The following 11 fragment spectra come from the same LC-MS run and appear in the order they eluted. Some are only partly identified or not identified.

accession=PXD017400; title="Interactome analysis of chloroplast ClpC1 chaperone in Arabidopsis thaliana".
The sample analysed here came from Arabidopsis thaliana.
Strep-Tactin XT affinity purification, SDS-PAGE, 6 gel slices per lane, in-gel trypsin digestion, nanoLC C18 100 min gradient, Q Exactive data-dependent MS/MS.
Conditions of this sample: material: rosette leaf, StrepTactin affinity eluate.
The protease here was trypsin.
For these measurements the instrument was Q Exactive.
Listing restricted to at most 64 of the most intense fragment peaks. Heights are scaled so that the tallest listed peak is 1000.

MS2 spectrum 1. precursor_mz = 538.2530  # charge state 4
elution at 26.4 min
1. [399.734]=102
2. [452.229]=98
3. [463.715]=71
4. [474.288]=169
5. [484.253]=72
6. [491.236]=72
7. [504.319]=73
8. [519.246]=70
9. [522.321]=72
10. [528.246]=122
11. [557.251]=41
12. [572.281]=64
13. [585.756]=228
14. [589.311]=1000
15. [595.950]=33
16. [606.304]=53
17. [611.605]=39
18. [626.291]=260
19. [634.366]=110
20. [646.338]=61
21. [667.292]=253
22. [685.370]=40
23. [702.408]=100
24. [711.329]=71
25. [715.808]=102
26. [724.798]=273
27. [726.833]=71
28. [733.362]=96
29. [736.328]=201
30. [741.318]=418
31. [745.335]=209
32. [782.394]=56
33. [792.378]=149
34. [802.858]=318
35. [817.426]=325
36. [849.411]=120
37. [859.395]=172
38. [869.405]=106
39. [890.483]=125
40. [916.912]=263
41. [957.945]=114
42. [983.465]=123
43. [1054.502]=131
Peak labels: y(3) (452.229), y(7)²⁺ (463.715), b(4) (474.288), y(8)-H2O²⁺ (519.246), y(8)²⁺ (528.246), b(5)-NH3 (572.281), y(9)²⁺ (585.756), b(5) (589.311), y(5) (626.291), y(10)²⁺ (667.292), b(6)-NH3 (685.370), y(11)-H2O²⁺ (715.808), y(11)²⁺ (724.798), y(6) (741.318), b(7) (817.426)
Assignment: RIGFDLDYDEK[+57.0215]DSSYNR
ID confidence: tentative
Alternatives: RIGFDLDYDE[+57.0215]KDSSYNR [doubtful]
Neutral mass: 2148.983 Da

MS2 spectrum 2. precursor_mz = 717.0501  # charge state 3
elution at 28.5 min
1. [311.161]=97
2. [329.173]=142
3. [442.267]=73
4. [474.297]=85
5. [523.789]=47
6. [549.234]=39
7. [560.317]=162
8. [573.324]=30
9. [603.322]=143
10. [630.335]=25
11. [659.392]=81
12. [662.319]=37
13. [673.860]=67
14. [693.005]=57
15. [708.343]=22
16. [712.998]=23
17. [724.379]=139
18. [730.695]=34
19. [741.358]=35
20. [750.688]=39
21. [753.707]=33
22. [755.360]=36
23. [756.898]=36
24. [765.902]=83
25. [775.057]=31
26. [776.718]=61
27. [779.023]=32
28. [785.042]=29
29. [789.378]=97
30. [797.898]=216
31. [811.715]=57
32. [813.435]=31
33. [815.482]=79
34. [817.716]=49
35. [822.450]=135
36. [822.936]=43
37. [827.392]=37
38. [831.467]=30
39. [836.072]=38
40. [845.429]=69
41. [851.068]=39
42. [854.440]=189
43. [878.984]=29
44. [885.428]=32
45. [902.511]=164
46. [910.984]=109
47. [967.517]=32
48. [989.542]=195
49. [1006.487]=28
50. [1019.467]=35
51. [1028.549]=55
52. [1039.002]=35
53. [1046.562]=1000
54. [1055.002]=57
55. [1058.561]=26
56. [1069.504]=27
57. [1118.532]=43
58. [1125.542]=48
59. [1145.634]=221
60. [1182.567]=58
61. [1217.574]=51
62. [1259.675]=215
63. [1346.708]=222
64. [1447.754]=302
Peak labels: b(4) (442.267), y(10)²⁺ (523.789), y(11)²⁺ (573.324), y(5) (603.322), y(12)²⁺ (630.335), y(13)²⁺ (673.860), y(14)²⁺ (724.379), y(15)-CH4SO²⁺ (765.902), y(15)-NH3²⁺ (789.378), y(15)²⁺ (797.898), y(7) (815.482), y(16)-H2O²⁺ (845.429), y(16)²⁺ (854.440), y(17)-CH4SO²⁺ (878.984), y(8) (902.511), y(17)²⁺ (910.984), y(18)²⁺ (967.517), y(9) (989.542), y(10)-H2O (1028.549), y(10) (1046.562), y(11) (1145.634), y(12) (1259.675), y(13) (1346.708), y(14) (1447.754)
Assignment: NTLLIM[+15.9949]TSNVGSSVIEK[+57.0215]GGR
ID confidence: tentative
Alternatives: NTLLIM[+15.9949]TSNVGSSVIE[+57.0215]KGGR [doubtful]
Neutral mass: 2148.128 Da

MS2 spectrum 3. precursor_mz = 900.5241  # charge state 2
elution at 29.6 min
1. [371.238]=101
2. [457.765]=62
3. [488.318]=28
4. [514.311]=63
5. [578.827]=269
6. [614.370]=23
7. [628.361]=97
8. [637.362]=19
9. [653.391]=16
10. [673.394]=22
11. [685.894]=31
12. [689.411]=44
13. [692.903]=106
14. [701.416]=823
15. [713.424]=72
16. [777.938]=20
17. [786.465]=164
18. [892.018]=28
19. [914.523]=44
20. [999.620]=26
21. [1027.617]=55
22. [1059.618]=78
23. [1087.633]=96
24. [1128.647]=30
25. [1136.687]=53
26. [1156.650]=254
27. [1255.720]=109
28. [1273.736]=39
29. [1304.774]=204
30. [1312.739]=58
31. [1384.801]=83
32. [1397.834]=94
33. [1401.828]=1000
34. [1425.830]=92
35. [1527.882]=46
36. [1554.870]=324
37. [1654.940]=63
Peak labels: b(9)-NH3²⁺ (457.765), y(13)-NH3²⁺ (692.903), y(13)²⁺ (701.416), y(6) (713.424), b(15)²⁺ (777.938), y(15)²⁺ (786.465), precursor-NH3²⁺ (892.018), b(9)-NH3 (914.523), b(11) (1087.633), y(10) (1136.687), y(12) (1304.774), b(13) (1312.739), y(13)-NH3 (1384.801), a(14) (1397.834), y(13) (1401.828), b(14) (1425.830), b(15) (1554.870)
Assignment: LDGIPPAPR[+14.0157]GVPQIEVK
ID confidence: fairly confident
Alternatives: none in contention
Explained intensity: 70% | Bond coverage: 8 of 16 | Neutral mass: 1799.034 Da

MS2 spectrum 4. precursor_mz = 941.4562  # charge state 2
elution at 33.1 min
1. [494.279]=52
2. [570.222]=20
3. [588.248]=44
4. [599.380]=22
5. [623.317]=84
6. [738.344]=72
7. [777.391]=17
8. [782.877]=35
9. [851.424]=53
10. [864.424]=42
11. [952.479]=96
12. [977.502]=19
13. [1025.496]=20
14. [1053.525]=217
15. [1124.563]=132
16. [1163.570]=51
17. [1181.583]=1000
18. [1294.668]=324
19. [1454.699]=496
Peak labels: none
Assignment: no confident match
Neutral mass: 1880.898 Da

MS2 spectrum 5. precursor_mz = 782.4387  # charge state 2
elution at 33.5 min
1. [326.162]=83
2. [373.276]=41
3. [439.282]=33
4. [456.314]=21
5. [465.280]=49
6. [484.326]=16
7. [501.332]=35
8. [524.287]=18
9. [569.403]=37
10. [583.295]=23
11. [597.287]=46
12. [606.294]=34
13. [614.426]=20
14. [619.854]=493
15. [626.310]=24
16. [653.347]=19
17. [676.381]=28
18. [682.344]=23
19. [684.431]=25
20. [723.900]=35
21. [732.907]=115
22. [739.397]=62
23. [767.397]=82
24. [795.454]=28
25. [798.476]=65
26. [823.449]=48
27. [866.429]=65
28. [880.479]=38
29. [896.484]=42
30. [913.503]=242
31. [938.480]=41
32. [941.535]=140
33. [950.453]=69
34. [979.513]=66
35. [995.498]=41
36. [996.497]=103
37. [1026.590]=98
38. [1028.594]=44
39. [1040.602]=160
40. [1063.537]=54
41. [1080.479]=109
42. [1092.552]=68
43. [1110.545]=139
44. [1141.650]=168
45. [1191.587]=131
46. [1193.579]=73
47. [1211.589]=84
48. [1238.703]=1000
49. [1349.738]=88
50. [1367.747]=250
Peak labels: y(3) (373.276), y(5) (614.426), y(11)²⁺ (619.854), y(13)-H2O²⁺ (723.900), y(13)²⁺ (732.907), y(8) (941.535), b(9) (950.453), y(9) (1040.602), b(10) (1063.537), y(10) (1141.650), b(11) (1191.587), y(11) (1238.703), y(12)-H2O (1349.738), y(12) (1367.747)
Assignment: VPEPTVD[-18.0106]ETIQILK
ID confidence: tentative
Alternatives: VPEPTVDE[-18.0106]TIQILK [doubtful]; VPEPTVDET[-18.0106]IQILK [doubtful]
Neutral mass: 1562.863 Da

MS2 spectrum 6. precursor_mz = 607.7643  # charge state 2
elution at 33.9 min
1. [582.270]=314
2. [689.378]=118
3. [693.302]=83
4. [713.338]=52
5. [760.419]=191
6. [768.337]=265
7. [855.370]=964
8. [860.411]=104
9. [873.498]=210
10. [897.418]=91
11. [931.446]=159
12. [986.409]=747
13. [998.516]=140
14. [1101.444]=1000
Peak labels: y(4) (582.270), y(5) (768.337), y(6) (855.370), y(7) (986.409), y(8) (1101.444)
Assignment: LDMSE[+57.0215]FMER
ID confidence: leaning
Alternatives: none in contention
Neutral mass: 1213.514 Da

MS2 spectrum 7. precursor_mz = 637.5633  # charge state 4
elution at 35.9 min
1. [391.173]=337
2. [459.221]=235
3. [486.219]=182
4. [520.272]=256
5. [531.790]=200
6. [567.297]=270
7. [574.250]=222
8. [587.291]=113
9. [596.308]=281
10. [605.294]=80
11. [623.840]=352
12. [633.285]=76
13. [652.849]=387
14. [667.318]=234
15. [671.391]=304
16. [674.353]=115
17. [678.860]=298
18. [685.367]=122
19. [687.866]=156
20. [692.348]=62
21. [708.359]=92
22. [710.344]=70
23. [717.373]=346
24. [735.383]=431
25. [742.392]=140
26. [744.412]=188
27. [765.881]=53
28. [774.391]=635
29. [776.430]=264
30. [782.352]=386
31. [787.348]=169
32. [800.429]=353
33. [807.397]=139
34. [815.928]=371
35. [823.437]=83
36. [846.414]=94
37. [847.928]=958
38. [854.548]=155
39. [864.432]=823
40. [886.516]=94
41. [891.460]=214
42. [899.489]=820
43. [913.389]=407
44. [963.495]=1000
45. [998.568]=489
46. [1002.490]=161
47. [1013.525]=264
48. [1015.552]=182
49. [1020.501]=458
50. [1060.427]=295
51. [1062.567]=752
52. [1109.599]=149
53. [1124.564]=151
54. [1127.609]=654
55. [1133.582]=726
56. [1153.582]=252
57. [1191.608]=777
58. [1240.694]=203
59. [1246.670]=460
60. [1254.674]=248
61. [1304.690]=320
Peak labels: y(10)²⁺ (567.297), int(PDVFN[+0.9840]) (574.250), y(11)²⁺ (623.840), b(6) (667.318), y(12)-H2O²⁺ (678.860), y(12)²⁺ (687.866), y(13)²⁺ (744.412), y(7) (776.430), b(7) (782.352), y(8) (891.460), b(8) (913.389), y(9)-H2O (1002.490), y(9) (1020.501), b(9) (1060.427), y(10) (1133.582), y(11) (1246.670)
Assignment: AHPDVFN[+0.9840]MM[+15.9949]LQILEDGRLTDSK
ID confidence: fairly confident
Alternatives: AHPDVFN[+0.9840]M[+15.9949]MLQILEDGRLTDSK [doubtful]
Explained intensity: 27% | Bond coverage: 10 of 21 | Neutral mass: 2546.224 Da

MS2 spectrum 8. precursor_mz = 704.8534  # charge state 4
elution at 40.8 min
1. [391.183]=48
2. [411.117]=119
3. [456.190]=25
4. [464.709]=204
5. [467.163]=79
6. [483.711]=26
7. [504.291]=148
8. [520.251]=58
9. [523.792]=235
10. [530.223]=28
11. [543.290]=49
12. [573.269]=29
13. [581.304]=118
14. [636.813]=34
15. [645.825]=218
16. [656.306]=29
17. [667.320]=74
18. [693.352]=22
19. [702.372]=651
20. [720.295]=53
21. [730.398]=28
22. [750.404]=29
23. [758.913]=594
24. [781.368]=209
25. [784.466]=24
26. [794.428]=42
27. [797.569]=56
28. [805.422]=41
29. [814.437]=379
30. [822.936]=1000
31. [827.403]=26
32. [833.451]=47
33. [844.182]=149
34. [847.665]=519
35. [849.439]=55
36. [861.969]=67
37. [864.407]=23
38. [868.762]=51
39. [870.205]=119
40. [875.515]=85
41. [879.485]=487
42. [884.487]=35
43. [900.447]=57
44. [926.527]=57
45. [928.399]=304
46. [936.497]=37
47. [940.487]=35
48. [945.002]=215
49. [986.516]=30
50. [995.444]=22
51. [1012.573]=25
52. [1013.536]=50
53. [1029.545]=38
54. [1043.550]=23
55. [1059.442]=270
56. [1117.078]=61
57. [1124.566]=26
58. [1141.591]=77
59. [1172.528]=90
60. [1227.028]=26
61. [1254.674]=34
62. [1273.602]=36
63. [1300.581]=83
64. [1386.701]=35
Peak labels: b(7)²⁺ (391.183), b(8)-NH3²⁺ (456.190), b(8)²⁺ (464.709), y(4) (504.291), b(5) (520.251), y(9)²⁺ (523.792), b(9)²⁺ (530.223), int(PDVFN) (573.269), y(10)²⁺ (581.304), y(11)-H2O²⁺ (636.813), y(11)²⁺ (645.825), b(6) (667.320), y(12)-H2O²⁺ (693.352), y(12)²⁺ (702.372), y(13)-NH3²⁺ (750.404), y(13)²⁺ (758.913), b(7) (781.368), y(14)-NH3²⁺ (814.437), y(14)²⁺ (822.936), y(7) (833.451), b(8)-CH4SO (864.407), y(15)²⁺ (879.485), b(8) (928.399), y(16)-NH3²⁺ (936.497), y(16)²⁺ (945.002), b(9)-CH4SO (995.444), y(9)-NH3 (1029.545), b(9) (1059.442), b(10) (1172.528), y(11)-NH3 (1273.602), b(11) (1300.581), y(12)-NH3 (1386.701)
Assignment: AHPDVFNM[+15.9949]MLQILEDGRLTDSK[+57.0215]GR
ID confidence: leaning
Alternatives: none in contention
Neutral mass: 2815.384 Da

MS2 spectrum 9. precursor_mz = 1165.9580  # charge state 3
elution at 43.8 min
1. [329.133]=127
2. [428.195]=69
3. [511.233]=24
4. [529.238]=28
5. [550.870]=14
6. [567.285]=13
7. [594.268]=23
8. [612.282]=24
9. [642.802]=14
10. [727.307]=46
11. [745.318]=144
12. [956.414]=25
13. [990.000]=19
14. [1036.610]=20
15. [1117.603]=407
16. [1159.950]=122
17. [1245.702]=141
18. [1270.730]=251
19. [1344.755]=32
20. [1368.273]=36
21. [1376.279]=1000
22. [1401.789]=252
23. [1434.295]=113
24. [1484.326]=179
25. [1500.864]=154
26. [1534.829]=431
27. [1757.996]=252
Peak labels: b(3) (428.195), b(4)-H2O (511.233), b(4) (529.238), y(5) (567.285), b(5)-H2O (612.282), b(6)-H2O (727.307), b(6) (745.318), b(8) (956.414), b(19)-NH3²⁺ (990.000), y(11) (1117.603), precursor-H2O³⁺ (1159.950), y(12) (1245.702), y(26)²⁺ (1270.730), y(13) (1344.755), y(28)²⁺ (1376.279), y(14) (1401.789), y(30)²⁺ (1484.326), y(15) (1500.864), y(31)²⁺ (1534.829), y(18) (1757.996)
Assignment: [+27.9949]-HYVTTDPNPTASISILGTVVGVKPSPVVAAFSSR
ID confidence: doubtful
Alternatives: none in contention
Neutral mass: 3494.852 Da

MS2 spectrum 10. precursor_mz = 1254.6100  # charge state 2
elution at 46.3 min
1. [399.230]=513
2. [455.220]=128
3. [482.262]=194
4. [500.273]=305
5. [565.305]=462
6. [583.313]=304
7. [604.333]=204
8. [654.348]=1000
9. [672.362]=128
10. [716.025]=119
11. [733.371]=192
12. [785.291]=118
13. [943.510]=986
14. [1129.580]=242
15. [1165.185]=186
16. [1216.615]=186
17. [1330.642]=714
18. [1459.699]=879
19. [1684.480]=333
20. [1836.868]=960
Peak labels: b(4) (399.230), int(PIED) (455.220), b(5)-H2O (482.262), b(5) (500.273), b(6)-H2O (583.313), y(6) (604.333), b(7)-H2O (654.348), b(7) (672.362), y(7) (733.371), y(9) (943.510), y(11) (1129.580), y(12) (1216.615), y(13) (1330.642), y(14) (1459.699), y(17) (1836.868)
Assignment: [+27.9949]-SALVTTAYDVENSGEPIEDLATGK
ID confidence: doubtful
Alternatives: S[+27.9949]ALVTTAYDVENSGEPIEDLATGK [doubtful]
Neutral mass: 2507.205 Da

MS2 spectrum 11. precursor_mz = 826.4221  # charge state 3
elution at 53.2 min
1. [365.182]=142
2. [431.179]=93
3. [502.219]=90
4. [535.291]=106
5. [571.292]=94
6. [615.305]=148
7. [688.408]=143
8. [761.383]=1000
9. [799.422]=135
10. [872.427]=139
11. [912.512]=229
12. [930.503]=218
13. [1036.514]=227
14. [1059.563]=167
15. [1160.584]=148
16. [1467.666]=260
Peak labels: y(2) (365.182), int(VSDE) (431.179), b(5) (502.219), y(4) (535.291), b(6) (615.305), y(6) (761.383), b(8) (799.422), y(7)-NH3 (872.427), b(9) (912.512), y(8) (1036.514)
Assignment: VTDADIIALVSDEVFQPEAVW[+31.9898]K
ID confidence: doubtful
Alternatives: VTDADLIALVSDEVFQPEAVW[+31.9898]K [doubtful]
Neutral mass: 2476.244 Da